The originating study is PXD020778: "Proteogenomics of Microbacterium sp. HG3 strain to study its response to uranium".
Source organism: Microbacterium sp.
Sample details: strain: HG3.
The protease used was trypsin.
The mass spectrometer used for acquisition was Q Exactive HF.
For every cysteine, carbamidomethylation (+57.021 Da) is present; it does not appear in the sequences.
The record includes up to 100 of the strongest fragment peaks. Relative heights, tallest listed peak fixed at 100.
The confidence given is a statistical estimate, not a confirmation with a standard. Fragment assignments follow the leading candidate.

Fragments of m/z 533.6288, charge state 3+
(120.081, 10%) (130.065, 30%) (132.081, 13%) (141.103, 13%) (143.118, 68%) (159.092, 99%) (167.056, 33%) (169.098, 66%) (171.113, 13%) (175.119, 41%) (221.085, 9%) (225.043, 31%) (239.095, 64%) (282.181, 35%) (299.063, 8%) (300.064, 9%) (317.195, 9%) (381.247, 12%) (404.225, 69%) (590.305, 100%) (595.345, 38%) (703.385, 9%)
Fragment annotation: y1 +R = 175.119, y3 +AA = 317.195, y4 +S = 404.225, y5 +W = 590.305, y6 +L = 703.385, b2 +AV = 171.113, a2 = 143.118, internal PA-CO = 141.103, internal PA = 169.098, internal PAI = 282.181, internal VPAI = 381.247, internal PAIVVD = 595.345, immonium W = 159.092
Assignment: AVPAIVVDMLWSAAR (90%)
PTMs: none | Theoretical neutral mass: 1597.8650 Da | Matched intensity: 74% | Bonds covered: 6 of 14 | Precursor neutral mass: 1597.865 Da